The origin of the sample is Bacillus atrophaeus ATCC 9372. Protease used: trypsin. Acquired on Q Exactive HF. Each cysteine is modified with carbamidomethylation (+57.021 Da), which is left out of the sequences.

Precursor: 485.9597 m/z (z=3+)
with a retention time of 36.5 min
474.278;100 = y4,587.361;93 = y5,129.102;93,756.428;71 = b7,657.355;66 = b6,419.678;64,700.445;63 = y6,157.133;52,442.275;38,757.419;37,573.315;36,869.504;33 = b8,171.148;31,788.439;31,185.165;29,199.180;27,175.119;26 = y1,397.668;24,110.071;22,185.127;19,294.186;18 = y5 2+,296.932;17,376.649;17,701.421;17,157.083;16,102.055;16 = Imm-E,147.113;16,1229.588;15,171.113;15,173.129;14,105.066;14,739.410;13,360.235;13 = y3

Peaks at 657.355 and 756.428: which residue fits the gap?
With a residue mass of 99.068, valine (V) matches the gap of 99.073.

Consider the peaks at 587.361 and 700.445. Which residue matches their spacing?
The spacing of 113.084 matches leucine or isoleucine (L/I), whose residue mass is 113.084.

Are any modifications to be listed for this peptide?
No reportable modification.

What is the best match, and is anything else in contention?
KLQGTEVLINGKR, very high

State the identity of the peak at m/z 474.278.
The peak at m/z 474.278 comes from y4, that is, the last 4 residues (NGKR), charge 1+.

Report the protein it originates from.
Alanine racemase (BATR1942_21060, A0ABN3ZN09), residues 292 to 304.

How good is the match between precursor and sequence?
Calc. m/z 485.9596, error +0.2 ppm.

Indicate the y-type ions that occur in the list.
y1, y3, y4, y5 and y6.